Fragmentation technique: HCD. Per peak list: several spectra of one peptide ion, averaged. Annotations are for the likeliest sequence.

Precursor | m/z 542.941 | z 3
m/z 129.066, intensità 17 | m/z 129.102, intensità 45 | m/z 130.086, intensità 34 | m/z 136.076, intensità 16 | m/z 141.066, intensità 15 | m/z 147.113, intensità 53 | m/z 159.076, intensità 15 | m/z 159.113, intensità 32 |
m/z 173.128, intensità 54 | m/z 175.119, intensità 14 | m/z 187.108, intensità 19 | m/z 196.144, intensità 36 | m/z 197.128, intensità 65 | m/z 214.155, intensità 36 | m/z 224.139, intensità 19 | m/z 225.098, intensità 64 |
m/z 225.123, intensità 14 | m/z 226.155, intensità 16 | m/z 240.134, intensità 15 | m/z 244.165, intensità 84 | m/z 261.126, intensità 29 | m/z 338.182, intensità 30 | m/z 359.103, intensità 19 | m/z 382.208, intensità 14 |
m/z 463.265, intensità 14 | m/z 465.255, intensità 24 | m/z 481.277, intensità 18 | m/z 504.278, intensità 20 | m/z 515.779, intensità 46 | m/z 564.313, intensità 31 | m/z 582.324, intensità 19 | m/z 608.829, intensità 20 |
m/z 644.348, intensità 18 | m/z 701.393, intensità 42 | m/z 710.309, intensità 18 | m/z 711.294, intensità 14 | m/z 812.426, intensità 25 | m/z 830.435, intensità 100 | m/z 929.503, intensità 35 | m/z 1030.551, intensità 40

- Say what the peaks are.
  m/z 147.113: y1
m/z 129.102: y1-18
m/z 130.086: y1-17
m/z 701.393: y6-98
m/z 830.435: y7-98
m/z 929.503: y8-98
m/z 465.255: y8-98^2+
m/z 1030.551: y9-98
m/z 515.779: y9-98^2+
m/z 608.829: y11-98^2+
m/z 644.348: y12-98^2+
m/z 224.139: b2-18
m/z 225.123: b2-17
m/z 382.208: b4-18
m/z 481.277: b5-18
m/z 582.324: b6-18
m/z 214.155: a2
m/z 141.066: AS-18 internal
m/z 159.076: AS internal
m/z 159.113: SV-28 internal
m/z 187.108: SV internal

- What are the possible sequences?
  QLASVTVEDS[Phospho]RTLK
Match probability: 98%

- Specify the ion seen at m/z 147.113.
  Assignment for m/z 147.113: y1, i.e. the last residue (K), charge 1+.

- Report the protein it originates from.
  Ribosome-recycling factor (frr, P0A805), residues 53 to 66.